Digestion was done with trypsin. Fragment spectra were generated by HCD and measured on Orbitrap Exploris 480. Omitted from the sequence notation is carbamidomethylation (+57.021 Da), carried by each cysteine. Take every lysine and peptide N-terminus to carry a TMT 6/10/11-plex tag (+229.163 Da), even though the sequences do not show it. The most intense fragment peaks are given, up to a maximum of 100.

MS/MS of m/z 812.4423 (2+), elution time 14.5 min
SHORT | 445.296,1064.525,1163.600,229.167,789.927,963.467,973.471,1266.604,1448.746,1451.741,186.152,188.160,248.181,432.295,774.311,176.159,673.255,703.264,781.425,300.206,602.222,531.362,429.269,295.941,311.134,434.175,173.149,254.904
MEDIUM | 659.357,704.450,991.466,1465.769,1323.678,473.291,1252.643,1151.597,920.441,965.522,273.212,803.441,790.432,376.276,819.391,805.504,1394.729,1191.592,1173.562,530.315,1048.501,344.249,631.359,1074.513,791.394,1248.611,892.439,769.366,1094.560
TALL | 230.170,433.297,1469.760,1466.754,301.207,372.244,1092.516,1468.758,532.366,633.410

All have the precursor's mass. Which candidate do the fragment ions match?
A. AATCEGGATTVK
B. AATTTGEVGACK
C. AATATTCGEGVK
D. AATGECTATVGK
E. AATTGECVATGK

D = AATGECTATVGK.

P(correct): 0.99
Labelled peaks: y1+ (376.276), y2+ (433.297), y3+ (532.366), y4+ (633.410), y5+ (704.450), y6+ (805.504), y7+ (965.522), y8+ (1094.560), y9+ (1151.597), y10+ (1252.643), y11+ (1323.678), b1+ (301.207), b2+ (372.244), b3+ (473.291), b4+ (530.315), b5+ (659.357), b6+ (819.391), b7+ (920.441), b8+ (991.466), b9+ (1092.516), b10+ (1191.592), b11+ (1248.611), b8-H2O+ (973.471), b9-H2O+ (1074.513), b10-H2O+ (1173.562), a1+ (273.212), a2+ (344.249), a3+ (445.296), a5+ (631.359), a6+ (791.394), a7+ (892.439), a9+ (1064.525), a10+ (1163.600), prec-H2O++ (803.441), cleaved tag (230.170)